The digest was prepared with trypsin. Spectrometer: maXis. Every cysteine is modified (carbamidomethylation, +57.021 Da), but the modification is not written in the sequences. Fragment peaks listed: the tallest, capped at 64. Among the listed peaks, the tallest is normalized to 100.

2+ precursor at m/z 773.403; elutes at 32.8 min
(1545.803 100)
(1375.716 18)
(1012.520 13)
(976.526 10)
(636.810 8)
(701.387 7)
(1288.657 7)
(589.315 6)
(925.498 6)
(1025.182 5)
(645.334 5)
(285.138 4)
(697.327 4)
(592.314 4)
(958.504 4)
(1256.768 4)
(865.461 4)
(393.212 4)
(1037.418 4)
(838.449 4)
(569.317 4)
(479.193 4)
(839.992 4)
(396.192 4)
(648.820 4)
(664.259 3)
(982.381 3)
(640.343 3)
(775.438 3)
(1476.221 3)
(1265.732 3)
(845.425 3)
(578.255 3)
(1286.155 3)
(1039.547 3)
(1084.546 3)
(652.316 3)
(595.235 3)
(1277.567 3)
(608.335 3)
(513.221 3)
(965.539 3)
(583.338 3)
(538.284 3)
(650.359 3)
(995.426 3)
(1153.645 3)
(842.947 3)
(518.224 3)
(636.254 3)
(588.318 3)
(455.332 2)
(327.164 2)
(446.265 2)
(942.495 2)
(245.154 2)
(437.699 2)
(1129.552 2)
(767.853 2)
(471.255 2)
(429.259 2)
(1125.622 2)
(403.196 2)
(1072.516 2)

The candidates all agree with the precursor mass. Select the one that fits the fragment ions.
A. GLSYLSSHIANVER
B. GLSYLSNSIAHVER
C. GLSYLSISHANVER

Choice A, GLSYLSSHIANVER. Matching the b and y ions to the spectrum gives 10 for A, 5 for B and 7 for C.

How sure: 0.99
Explained peaks: y5 (588.318) | y6 +I (701.387) | y7 +H (838.449) | y8 +S (925.498) | y9 +S (1012.520) | y10 +L (1125.622) | y11 +Y (1288.657) | y12 +S (1375.716) | b8 (845.425) | b9 +I (958.504) | b4-H2O (403.196)